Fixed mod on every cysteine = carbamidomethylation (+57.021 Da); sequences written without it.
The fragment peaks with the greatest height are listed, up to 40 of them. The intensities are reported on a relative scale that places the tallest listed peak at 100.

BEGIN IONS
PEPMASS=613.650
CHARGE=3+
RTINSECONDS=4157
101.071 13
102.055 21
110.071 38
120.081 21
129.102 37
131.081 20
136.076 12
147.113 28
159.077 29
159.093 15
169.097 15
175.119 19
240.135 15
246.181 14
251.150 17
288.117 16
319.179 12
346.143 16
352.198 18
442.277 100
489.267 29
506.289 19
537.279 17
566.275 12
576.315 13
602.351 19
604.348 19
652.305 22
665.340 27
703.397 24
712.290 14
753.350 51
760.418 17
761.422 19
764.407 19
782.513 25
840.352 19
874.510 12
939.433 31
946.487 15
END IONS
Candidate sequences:
1) IHPM[Oxidation]AVVEDGATIGEGVK 99%
Chemical formula: C79H131N21O27S | Bonds covered: 10 of 17 | Measured neutral mass: 1837.928 Da
Matched peaks: E immonium at 102.055; H immonium at 110.071; y1-H2O at 129.102; y1 at 147.113; y2 at 246.181; b2 at 251.150; y7++ at 352.198; y5 at 489.267; b5 at 566.275; y6 at 602.351; b6 at 665.340; y7 at 703.397; b7 at 764.407; y10 at 946.487

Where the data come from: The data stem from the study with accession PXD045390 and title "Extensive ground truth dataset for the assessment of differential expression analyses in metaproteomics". Digestion protease: trypsin. For these measurements the instrument was Orbitrap Exploris 480 and fragmentation was done by HCD.